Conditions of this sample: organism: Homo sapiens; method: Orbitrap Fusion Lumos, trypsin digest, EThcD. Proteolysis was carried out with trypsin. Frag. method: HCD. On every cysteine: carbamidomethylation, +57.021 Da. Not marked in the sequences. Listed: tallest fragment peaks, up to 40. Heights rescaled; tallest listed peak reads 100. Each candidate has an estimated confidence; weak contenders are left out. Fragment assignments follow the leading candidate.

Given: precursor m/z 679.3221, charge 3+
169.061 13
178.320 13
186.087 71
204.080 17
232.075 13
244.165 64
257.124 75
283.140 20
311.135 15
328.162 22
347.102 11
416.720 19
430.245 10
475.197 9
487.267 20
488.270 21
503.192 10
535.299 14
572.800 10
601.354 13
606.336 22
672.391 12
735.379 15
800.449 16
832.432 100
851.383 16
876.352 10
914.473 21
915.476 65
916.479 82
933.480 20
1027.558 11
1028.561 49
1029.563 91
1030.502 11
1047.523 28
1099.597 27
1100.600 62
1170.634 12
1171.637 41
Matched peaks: {"a(2)": 204.080, "b(2)": 232.075, "b(3)": 347.102, "y(8)²⁺": 416.720, "a(5)": 475.197, "b(5)": 503.192, "y(5)": 535.299, "y(6)": 606.336, "y(7)": 735.379, "y(8)": 832.432, "b(9)": 876.352, "y(9)-H2O": 915.476, "y(9)": 933.480, "y(10)-NH3": 1030.502, "y(10)": 1047.523}
Candidates, best first:
1) CADGVSTANLNTPEAFAAAR (high)
PTMs: only the fixed ones
Elemental formula: C84H134N26O31S
Theoretical neutral mass: 2034.9429 Da
Precursor error: +0.8 ppm
Share of listed intensity explained: 31%
Measured neutral mass: 2034.944 Da
Stretches of unproven order: C1-A2, G4-V5, S6-N9, F16-R20
Probably co-isolated: ANAALDQAIGWPK, 2+, precursor 677.86. Ions: b(2) 186.087, y(2) 244.165, b(3) 257.124, b(4) 328.162, y(3) 430.245, y(4) 487.267, y(8) 914.473, y(9) 1027.558